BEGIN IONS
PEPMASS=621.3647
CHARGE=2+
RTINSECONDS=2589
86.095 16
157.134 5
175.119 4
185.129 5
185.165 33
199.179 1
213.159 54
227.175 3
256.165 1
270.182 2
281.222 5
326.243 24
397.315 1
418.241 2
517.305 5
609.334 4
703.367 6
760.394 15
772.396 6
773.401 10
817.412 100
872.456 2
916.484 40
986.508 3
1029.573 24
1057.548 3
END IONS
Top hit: VLLVGGGEVAATR [0.99]
Modified residues: none
Monoisotopic mass: 1240.7139 Da
Mass error: +0.7 ppm
Explained intensity: 88%
Cleavages seen: 8 of 12
Source protein: precorrin-2 dehydrogenase (SMACR_07291, A0A8S8ZLY9)
Protein positions: 33-45
Protein's organism: Sordaria macrospora
Neutral mass: 1240.715 Da
Marked peaks: 175.12 -> y1, 418.24 -> y4, 517.31 -> y5, 703.37 -> y7, 760.39 -> y8, 817.41 -> y9, 916.48 -> y10, 1029.57 -> y11, 213.16 -> b2, 326.24 -> b3, 185.17 -> a2, 199.18 -> internal LL-CO, 227.18 -> internal LL, 270.18 -> internal LVG, 86.10 -> imm L/I

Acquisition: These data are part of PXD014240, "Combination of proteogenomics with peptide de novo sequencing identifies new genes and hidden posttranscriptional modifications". The biological material was derived from Sordaria macrospora. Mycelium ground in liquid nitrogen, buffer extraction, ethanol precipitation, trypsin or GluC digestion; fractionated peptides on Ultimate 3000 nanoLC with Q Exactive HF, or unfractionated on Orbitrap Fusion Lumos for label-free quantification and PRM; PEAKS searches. Sample conditions: strain: R19027 (wild type); genotype: wild type; genome: PRJNA391581; material: mycelium; time: 7 days; medium: BMM liquid medium; method: trypsin digestion, pH 8. Proteins were proteolysed with trypsin.